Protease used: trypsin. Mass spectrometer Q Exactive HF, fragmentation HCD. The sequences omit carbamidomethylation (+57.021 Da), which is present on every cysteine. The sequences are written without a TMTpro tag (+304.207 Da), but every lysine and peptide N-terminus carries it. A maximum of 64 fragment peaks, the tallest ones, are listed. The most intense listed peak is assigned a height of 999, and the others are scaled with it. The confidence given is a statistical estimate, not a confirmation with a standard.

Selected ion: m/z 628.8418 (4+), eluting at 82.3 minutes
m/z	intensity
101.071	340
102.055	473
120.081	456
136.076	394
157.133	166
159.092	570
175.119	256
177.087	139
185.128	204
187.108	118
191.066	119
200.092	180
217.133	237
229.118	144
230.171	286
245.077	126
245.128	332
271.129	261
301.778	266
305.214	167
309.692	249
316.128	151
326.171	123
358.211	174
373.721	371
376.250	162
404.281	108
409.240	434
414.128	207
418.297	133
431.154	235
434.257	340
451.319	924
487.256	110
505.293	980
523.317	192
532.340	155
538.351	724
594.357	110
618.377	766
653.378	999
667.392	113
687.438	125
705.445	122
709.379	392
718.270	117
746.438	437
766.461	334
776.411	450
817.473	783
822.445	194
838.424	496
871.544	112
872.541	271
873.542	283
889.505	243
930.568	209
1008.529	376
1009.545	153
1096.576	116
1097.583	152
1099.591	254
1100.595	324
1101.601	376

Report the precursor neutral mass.
2511.338 Da, the result of (m/z minus 1.00728) times 4.

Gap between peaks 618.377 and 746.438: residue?
A residue mass of 128.059, that of glutamine (Q), matches the observed gap of 128.061.

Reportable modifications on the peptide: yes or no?
No, nothing to report.

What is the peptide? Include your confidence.
EALQAIASEWEDVIDSK
Conf.: confident, 99%

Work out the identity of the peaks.
101.071: imm Q
102.055: imm E
159.092: imm W
305.214: cleaved tag
431.154: int(WED)
434.257: b1
451.319: y1
505.293: b2
538.351: y2
618.377: b3
653.378: y3
746.438: b4
766.461: y4
817.473: b5

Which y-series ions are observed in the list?
y1, y2, y3 and y4.

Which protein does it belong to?
Probable choline kinase 2 (At1g74320, Q8L518), residues 23 to 39; it is shared, with other genes numbering 2.

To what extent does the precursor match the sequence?
Compared with the calculated m/z (628.8411), the error amounts to +1.1 ppm.